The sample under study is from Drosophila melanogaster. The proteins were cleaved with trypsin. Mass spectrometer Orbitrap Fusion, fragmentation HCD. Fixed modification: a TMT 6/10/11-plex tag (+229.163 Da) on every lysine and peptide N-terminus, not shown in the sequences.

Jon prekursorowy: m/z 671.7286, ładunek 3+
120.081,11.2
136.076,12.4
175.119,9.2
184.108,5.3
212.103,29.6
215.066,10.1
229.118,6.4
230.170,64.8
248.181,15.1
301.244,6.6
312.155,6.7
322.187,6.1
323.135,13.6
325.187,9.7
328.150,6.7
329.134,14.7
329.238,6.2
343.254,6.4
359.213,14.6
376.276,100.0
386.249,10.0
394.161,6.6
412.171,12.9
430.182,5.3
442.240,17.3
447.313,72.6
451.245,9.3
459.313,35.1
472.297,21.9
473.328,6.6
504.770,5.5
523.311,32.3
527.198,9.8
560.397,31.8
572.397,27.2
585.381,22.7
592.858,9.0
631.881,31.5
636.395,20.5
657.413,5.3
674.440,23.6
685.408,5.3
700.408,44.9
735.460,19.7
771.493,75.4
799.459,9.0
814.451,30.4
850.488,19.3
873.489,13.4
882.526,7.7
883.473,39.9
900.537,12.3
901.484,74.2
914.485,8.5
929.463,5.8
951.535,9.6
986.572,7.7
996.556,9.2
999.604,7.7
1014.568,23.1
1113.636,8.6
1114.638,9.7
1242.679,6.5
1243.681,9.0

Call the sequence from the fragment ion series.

The precursor m/z of 671.7286 at charge 3+ translates to a neutral mass of 2012.164 Da.

y ions read from the C-terminal end; the starting point is water plus a proton (19.018):
y1 376.276: +357.258 = K(+229.16)
y2 447.313: +71.037 = A
y3 560.397: +113.084 = L/I
y4 674.440: +114.043 = N
y5 771.493: +97.053 = P
y6 900.537: +129.044 = E
y7 999.604: +99.067 = V
From the last y ion up to MH+: 1013.57 = residues left unassigned

b fragments, read from the N-terminus, starting with one proton (1.007):
b1 359.213: +358.206 = E with the terminal +229.16
b2 472.297: +113.084 = L/I
b3 585.381: +113.084 = L/I
b4 700.408: +115.027 = D
b5 814.451: +114.043 = N
b6 901.484: +87.033 = S
b7 1014.568: +113.084 = L/I
b8 1113.636: +99.068 = V
b9 1242.679: +129.043 = E

The matched sequence, ELLDNSIVEPNLAK, has a theoretical mass of 2012.156 Da. Caveat: nothing in these steps tells L from I.

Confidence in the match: 0.99
Assigned peaks:
int. PN-CO: 184.108
int. PN: 212.103
int. LD: 229.118
tag ion: 230.170
int. PNL: 325.187
b1: 359.213
y1: 376.276
y5²⁺: 386.249
y2: 447.313
b2: 472.297
y3: 560.397
b3: 585.381
y4-NH3: 657.413
y4: 674.440
b4: 700.408
y5: 771.493
b5: 814.451
a6: 873.489
y6-H2O: 882.526
b6-H2O: 883.473
y6: 900.537
b6: 901.484
a7: 986.572
b7-H2O: 996.556
y7: 999.604
b7: 1014.568
b8: 1113.636
b8+i: 1114.638
b9: 1242.679
b9+i: 1243.681